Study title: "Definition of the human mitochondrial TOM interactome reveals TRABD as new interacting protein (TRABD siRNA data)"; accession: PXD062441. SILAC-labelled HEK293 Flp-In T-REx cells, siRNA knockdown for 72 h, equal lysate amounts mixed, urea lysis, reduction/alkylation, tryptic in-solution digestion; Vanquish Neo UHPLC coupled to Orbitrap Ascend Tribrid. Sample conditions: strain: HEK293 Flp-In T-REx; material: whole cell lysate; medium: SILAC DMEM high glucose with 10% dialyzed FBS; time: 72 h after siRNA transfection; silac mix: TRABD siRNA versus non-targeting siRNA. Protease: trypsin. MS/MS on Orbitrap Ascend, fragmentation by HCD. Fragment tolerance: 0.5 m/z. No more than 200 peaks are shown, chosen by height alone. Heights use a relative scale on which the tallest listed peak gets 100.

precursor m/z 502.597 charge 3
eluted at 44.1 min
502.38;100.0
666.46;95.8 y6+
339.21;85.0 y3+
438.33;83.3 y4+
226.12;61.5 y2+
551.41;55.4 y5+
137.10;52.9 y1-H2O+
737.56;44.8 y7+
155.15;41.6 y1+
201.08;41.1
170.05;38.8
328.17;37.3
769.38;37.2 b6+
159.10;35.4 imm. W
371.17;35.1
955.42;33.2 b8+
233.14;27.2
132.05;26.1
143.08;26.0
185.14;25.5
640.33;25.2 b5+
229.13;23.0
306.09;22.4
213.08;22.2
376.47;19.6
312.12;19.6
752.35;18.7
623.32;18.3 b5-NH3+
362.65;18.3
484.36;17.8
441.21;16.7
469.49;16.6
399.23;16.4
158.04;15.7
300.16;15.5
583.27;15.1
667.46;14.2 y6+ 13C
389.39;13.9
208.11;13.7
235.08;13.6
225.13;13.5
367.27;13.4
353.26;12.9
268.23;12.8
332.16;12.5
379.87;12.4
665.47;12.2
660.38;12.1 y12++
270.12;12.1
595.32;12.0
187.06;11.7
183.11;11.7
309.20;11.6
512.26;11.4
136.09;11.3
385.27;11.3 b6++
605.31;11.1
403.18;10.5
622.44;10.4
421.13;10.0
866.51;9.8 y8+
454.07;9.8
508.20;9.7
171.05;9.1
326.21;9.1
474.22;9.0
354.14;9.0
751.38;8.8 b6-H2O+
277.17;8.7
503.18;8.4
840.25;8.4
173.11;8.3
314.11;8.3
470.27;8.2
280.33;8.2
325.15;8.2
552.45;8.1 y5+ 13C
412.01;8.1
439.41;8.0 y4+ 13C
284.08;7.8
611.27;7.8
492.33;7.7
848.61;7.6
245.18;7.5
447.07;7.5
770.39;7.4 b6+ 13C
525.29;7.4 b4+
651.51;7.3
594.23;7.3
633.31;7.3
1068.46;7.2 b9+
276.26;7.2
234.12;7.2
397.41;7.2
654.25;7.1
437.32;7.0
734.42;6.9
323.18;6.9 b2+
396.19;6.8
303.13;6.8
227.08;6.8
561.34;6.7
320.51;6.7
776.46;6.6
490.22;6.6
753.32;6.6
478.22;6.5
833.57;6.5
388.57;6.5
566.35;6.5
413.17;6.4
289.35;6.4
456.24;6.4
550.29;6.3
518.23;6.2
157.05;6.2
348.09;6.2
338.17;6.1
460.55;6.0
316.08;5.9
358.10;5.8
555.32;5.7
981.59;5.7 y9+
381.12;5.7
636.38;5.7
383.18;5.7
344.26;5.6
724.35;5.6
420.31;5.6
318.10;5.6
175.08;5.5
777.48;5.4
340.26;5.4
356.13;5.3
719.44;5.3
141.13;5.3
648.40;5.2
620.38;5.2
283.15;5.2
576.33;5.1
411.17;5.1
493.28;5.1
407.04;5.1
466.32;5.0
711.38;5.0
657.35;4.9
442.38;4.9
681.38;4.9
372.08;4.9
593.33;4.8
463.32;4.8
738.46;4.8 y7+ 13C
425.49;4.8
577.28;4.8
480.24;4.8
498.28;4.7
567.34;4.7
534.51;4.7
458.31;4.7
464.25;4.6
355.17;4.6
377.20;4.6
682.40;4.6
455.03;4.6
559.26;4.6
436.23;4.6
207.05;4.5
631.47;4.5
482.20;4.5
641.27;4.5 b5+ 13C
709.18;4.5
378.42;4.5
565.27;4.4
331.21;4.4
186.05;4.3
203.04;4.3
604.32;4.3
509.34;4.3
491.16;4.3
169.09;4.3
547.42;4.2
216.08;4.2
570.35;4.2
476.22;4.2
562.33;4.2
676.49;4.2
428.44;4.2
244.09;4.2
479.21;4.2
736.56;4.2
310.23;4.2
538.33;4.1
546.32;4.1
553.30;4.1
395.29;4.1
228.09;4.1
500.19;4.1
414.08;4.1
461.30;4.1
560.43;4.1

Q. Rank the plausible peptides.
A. WK(+8)DSDEADLVLAK(+8) (99%)

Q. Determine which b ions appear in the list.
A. b2, b4, b5, b6, b8 and b9.

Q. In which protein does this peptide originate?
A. Chromobox protein homolog 3 (CBX3, Q13185), residues 142 to 154.